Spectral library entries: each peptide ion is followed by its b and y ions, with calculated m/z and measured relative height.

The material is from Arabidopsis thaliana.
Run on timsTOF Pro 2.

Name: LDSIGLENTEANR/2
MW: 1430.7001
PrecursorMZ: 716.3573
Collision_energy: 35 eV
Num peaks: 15
229.118 100 b(2)
289.162 34 y(2)
316.150 77 b(3)
360.199 67 y(3)
429.234 66 b(4)
489.242 45 y(4)
590.289 29 y(5)
599.340 66 b(6)
704.332 77 y(6)
833.375 79 y(7)
946.459 27 y(8)
1003.480 62 y(9)
1116.564 47 y(10)
1143.553 36 b(11)
1203.596 14 y(11)

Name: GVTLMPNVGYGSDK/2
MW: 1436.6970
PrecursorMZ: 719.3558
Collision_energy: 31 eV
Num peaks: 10
258.145 58 b(3)
371.229 63 b(4)
502.269 53 b(5)
599.322 34 b(6)
626.278 16 y(6)
725.346 33 y(7)
812.433 67 b(8)
936.442 100 y(9)
1067.483 65 y(10)
1180.567 38 y(11)

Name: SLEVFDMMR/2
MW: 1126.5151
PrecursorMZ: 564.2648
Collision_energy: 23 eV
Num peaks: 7
330.166 37 b(3)
437.200 64 y(3)
552.227 100 y(4)
576.303 57 b(5)
699.295 36 y(5)
798.364 41 y(6)
927.406 31 y(7)